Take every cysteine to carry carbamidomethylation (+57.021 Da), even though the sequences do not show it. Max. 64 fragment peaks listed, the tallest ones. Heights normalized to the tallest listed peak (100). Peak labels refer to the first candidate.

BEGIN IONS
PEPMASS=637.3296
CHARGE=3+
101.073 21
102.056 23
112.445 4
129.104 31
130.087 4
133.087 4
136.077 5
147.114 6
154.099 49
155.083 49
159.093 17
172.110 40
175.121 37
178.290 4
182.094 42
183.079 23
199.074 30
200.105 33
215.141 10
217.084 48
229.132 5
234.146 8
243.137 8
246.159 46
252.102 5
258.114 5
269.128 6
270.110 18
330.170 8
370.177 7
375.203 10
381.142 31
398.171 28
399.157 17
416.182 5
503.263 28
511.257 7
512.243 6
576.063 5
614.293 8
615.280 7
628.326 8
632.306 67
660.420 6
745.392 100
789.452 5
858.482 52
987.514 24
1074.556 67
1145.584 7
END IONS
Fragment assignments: -
Top candidate: unassigned

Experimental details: The sample analysed here came from Borreliella burgdorferi. The sample: strain: B31; time: stationary phase; method: Q Exactive.